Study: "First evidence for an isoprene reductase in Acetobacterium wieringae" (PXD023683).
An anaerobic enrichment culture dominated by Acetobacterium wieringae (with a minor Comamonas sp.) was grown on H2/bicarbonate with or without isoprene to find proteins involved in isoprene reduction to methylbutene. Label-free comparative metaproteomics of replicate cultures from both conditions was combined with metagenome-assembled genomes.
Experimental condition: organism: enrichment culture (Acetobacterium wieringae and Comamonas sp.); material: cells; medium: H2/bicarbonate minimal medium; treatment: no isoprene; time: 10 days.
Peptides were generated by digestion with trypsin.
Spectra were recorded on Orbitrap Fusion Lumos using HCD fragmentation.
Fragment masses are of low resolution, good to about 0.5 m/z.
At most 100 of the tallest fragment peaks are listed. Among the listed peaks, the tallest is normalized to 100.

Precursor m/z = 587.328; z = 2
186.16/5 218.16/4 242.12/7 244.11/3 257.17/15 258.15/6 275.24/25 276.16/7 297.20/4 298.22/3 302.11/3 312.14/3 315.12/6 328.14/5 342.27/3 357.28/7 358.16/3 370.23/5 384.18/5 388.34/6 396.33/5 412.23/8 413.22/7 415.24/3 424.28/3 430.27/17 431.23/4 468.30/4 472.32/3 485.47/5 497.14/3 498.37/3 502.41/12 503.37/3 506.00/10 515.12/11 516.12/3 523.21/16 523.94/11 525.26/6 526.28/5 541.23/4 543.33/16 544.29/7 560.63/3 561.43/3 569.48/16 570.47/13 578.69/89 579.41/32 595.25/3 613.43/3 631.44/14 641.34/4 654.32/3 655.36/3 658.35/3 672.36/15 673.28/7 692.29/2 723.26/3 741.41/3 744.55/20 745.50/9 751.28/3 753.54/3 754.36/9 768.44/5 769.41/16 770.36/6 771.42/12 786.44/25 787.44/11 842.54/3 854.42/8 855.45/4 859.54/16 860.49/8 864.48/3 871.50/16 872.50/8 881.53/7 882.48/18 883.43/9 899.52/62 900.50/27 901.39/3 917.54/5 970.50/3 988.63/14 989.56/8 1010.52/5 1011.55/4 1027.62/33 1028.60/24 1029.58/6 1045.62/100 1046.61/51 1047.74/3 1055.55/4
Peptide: KGEDIENLKK, secure
Mods: none | Elemental formula: C50H88N14O18 | Calculated mass: 1172.6401 Da | Matched intensity: 68% | Cleavages seen: 9 of 9 | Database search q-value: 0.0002
Annotated peaks: b2 (186.16), y2-H2O (257.17), y2 (275.24), b3-H2O (297.20), y3 (388.34), b4-H2O (412.23), b4 (430.27), b4 isotope (431.23), y4 (502.41), y4 isotope (503.37), b5-H2O (525.26), b5 (543.33), b5 isotope (544.29), precursor-H2O 2+ (578.69), y5-H2O (613.43), y5 (631.44), b6-H2O (654.32), b6 (672.36), b6 isotope (673.28), y6 (744.55), y6 isotope (745.50), b7-H2O (768.44), b7-NH3 (769.41), b7-NH3 isotope (770.36), b7 (786.44), b7 isotope (787.44), y7-NH3 (842.54), y7 (859.54), y7 isotope (860.49), a8 (871.50), b8-H2O (881.53), b8-NH3 (882.48), b8-NH3 isotope (883.43), b8 (899.52), b8 isotope (900.50), y8 (988.63), y8 isotope (989.56), b9-NH3 (1010.52), b9-NH3 isotope (1011.55), b9 (1027.62), y9 (1045.62), y9 isotope (1046.61)